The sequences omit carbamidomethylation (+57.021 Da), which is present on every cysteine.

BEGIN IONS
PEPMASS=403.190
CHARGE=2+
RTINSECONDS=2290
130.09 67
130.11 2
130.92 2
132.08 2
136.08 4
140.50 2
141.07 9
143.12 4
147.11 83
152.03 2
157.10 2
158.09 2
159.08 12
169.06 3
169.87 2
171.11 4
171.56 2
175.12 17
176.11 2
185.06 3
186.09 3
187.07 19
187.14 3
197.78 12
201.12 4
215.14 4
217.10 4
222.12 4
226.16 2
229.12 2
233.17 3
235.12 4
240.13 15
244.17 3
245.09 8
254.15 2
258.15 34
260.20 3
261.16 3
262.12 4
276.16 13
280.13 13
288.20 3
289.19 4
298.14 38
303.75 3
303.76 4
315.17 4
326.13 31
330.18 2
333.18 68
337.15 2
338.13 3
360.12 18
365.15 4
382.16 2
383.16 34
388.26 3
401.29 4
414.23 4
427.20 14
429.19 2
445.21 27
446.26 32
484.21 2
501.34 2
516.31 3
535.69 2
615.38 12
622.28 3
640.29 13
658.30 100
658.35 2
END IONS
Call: FN[-17.0265]DLGEK 65% or other 35%
Ions assigned: 130.09 = y1-NH3 | 143.12 = internal-LG-CO | 147.11 = y1 | 159.08 = internal-GE-CO | 169.06 = internal-GE-H2O | 171.11 = internal-LG | 187.07 = internal-GE | 201.12 = internal-DL-CO | 217.10 = a2 | 229.12 = internal-DL | 245.09 = b2 | 258.15 = y2-H2O | 276.16 = y2 | 315.17 = y3-H2O | 326.13 = internal-N[-17.0265]DL | 333.18 = y3 | 360.12 = b3 | 383.16 = internal-N[-17.0265]DLG | 446.26 = y4 | 640.29 = y6-H2O | 658.30 = y6

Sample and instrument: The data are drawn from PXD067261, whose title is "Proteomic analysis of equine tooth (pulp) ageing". Sample source (organism): Equus caballus. Experimental condition: material: dental pulp of cheek tooth; extract: guanidine hydrochloride extract. Digest: trypsin. Which instrument? Q Exactive HF.